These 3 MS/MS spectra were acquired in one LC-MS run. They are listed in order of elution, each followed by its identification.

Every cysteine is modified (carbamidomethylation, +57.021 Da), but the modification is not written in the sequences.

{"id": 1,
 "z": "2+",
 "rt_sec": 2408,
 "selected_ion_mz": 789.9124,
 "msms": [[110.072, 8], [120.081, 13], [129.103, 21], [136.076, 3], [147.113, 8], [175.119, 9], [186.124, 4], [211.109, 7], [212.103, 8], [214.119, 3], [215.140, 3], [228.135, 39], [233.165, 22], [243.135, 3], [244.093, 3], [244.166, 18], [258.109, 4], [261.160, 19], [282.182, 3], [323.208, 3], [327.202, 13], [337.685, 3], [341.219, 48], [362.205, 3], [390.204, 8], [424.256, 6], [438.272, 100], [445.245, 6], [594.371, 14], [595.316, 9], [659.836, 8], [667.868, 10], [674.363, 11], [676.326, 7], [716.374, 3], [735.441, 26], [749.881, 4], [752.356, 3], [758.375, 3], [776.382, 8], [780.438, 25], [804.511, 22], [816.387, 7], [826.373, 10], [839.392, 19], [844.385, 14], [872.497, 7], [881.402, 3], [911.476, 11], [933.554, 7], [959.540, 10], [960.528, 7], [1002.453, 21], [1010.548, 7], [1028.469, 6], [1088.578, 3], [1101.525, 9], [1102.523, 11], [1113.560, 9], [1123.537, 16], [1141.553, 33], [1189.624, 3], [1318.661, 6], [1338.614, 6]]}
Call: FLETESHPSIPPPK
Probability correct: 0.99
From protein: Thyroid receptor-interacting protein 11 (TRIP11, Q15643); Precursor neutral mass: 1577.810 Da
Ion assignments:
imm. H 110.072
imm. F 120.081
y1-H2O 129.103
y1 147.113
int LE-CO 215.140
a2 233.165
int LE 243.135
y2 244.166
b2 261.160
y3-H2O 323.208
y3 341.219
a3 362.205
b3 390.204
y4 438.272
y11++ 595.316
y12++ 659.836
y13++ 716.374
y7 735.441
a7 816.387
b7-H2O 826.373
b7 844.385
y8 872.497
y9 959.540
b9 1028.469
y10 1088.578
a10 1113.560
b10-H2O 1123.537
b10 1141.553
y11 1189.624
y12 1318.661

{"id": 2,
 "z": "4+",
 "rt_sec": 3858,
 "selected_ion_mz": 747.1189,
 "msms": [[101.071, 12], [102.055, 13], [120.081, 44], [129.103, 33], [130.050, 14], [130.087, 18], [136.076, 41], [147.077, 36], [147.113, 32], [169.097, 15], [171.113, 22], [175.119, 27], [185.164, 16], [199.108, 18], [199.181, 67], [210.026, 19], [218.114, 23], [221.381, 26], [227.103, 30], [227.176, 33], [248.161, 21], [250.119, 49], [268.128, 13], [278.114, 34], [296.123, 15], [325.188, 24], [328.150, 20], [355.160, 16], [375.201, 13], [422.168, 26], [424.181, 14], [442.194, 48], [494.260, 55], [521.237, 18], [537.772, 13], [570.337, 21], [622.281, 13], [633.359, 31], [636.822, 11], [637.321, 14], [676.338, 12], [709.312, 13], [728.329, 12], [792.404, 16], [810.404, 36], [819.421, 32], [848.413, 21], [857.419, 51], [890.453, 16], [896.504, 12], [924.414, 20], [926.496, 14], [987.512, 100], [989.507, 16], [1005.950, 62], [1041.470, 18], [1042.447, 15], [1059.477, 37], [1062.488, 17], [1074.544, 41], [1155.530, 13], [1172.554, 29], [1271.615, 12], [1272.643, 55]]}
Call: NYGSPINPSEIVPETNPTSPAADGTQVTK picked at isotope +1
Probability correct: 0.90
From protein: Low-density lipoprotein receptor-related protein 2 (LRP2, P98164); Precursor neutral mass: 2984.446 Da (M+1 peak)
Ion assignments:
imm. Q 101.071
imm. E 102.055
y1-H2O 129.103
y1-NH3 130.087
imm. Y 136.076
y1 147.113
int PA 169.097
int PT-CO 171.113
int PT 199.108
int PE 227.103
y2 248.161
a2 250.119
b2 278.114
int PIN 325.188
int PET 328.150
int PAAD 355.160
b4 422.168
int PETN 442.194
y10++ 494.260
y11++ 537.772
y6 633.359
y13++ 636.822
y13++ M+1 637.321
y8 819.421
y17-H2O++ 848.413
y17++ 857.419
y9 890.453
y10 987.512
b10-H2O 1041.470
b10-NH3 1042.447
b10 1059.477
y11 1074.544
b11-NH3 1155.530
b11 1172.554
y13 1272.643

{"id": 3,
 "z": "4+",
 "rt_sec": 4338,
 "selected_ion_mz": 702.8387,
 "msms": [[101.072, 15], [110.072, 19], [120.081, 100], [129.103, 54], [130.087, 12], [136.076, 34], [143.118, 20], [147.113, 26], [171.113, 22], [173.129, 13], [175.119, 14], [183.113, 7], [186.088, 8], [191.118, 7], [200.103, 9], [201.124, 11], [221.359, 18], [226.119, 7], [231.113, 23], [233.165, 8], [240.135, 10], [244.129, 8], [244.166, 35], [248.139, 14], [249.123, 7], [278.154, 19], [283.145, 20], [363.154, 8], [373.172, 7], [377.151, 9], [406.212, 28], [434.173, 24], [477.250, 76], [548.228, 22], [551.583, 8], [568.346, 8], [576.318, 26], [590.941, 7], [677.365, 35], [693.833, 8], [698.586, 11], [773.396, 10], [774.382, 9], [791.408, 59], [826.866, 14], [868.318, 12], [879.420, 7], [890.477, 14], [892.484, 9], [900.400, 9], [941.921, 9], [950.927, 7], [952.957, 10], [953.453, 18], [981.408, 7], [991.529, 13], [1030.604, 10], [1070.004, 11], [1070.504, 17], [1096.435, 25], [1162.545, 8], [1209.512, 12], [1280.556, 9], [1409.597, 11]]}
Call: QFDQDHNLDLAEKDFTVNTVAGAMK picked at isotope +1
Probability correct: 0.90
From protein: Rho GTPase-activating protein 35 (ARHGAP35, Q9NRY4); Precursor neutral mass: 2807.326 Da (M+1 peak)
Ion assignments:
a1 101.072
imm. H 110.072
imm. F 120.081
y1-H2O 129.103
y1-NH3 130.087
int VA-CO 143.118
y1 147.113
int VA 171.113
int TV-CO 173.129
int TV-H2O 183.113
int AGA 200.103
int TV 201.124
int FT-H2O 231.113
int KD 244.129
a2 248.139
int FT 249.123
y2 278.154
int EKD 373.172
b6-H2O++ 377.151
y4 406.212
b7-H2O++ 434.173
y5 477.250
b9-H2O++ 548.228
y6 576.318
y7 677.365
y8-H2O 773.396
y8-NH3 774.382
y8 791.408
b14-NH3++ 826.866
b7-NH3 868.318
y9 890.477
b15-NH3++ 900.400
b16-NH3++ 950.927
b8-NH3 981.408
y10 991.529
b9-NH3 1096.435
b10-NH3 1209.512
b11-NH3 1280.556
b12-NH3 1409.597

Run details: The material is from Homo sapiens. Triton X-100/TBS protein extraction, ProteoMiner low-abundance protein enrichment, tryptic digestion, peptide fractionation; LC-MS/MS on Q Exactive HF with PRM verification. Sample conditions: material: kidney tissue; method: LC-MS/MS, Q Exactive HF. Proteolytic enzyme: trypsin. Precursor fragmentation: HCD.